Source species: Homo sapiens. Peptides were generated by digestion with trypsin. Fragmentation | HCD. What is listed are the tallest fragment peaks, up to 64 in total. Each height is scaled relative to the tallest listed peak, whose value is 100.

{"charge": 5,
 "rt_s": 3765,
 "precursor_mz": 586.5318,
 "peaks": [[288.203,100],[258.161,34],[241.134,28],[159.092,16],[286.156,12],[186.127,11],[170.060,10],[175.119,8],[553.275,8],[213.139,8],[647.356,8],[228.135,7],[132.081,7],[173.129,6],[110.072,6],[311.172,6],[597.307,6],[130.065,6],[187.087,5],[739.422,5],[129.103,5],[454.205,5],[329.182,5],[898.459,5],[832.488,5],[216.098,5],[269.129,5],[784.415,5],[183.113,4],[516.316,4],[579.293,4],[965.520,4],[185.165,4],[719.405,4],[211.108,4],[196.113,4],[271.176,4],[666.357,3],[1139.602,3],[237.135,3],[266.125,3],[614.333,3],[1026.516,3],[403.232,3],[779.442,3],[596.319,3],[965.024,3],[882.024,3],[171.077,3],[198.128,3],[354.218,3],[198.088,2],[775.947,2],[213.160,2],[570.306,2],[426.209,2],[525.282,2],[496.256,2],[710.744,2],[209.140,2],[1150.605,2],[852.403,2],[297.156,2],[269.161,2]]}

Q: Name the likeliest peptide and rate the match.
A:
- WVLNTVSTGAHVLLGKILQNHMLDLR (confidence 0.99)

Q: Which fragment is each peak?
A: H immonium 110.072; W immonium 159.092; y1 175.119; int(VL-CO) 185.165; int(NT-H2O) 198.088; int(HV-CO) 209.140; int(VL) 213.160; int(NT) 216.098; int(LN) 228.135; int(HV) 237.135; a2 258.161; int(GAH) 266.125; y2-NH3 271.176; b2 286.156; y2 288.203; int(LNT-H2O) 311.172; int(LNT) 329.182; y3 403.232; b4-NH3 496.256; y4 516.316; y9(2+) 570.306; b5-H2O 596.319; b5-NH3 597.307; b5 614.333; y5 647.356; y12(2+) 719.405; y20(3+) 739.422; y13(2+) 775.947; y6 784.415; y14(2+) 832.488; y15(2+) 882.024; y7 898.459; y8 1026.516; y9 1139.602

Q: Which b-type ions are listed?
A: b2 and b5.

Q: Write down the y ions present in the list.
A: y1, y2, y3, y4, y5, y6, y7, y8, y9, y12, y13, y14, y15 and y20.

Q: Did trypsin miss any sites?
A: Yes: after K16 (1 in all).

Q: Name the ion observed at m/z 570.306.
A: Peak m/z 570.306 -> y9(2+): the last 9 residues (LQNHMLDLR), charge 2+.